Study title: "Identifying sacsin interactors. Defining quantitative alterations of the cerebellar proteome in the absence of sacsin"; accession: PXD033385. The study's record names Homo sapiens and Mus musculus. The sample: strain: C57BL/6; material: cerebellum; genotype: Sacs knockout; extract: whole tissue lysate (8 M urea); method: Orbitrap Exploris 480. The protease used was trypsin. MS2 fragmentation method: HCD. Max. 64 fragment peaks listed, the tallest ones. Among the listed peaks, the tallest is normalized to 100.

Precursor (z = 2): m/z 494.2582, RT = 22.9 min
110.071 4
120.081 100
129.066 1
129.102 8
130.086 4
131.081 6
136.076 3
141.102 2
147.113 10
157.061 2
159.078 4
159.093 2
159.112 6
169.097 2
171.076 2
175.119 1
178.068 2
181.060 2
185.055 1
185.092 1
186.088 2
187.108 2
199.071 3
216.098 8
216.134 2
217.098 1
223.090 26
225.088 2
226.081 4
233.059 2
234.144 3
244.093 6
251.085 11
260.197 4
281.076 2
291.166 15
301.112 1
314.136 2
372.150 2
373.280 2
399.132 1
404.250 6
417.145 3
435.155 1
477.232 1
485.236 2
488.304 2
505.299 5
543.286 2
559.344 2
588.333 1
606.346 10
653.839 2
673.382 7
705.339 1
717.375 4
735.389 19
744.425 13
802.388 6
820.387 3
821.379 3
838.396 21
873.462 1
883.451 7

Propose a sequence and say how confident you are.
NEANADILK
How sure: 99%

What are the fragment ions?
y(1)-H2O (129.102) | y(1)-NH3 (130.086) | y(1) (147.113) | a(2) (216.098) | b(2)-H2O (226.081) | b(2) (244.093) | y(2) (260.197) | y(3) (373.280) | y(4) (488.304) | y(5) (559.344) | y(6) (673.382) | y(7) (744.425) | y(8) (873.462)

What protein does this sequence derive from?
RELT-like protein 1 (Rell1, Q8K2J7, Mus musculus), residues 128 to 136.

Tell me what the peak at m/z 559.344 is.
Peak at m/z 559.344, assigned y(5): the last 5 residues (ADILK), charge 1+.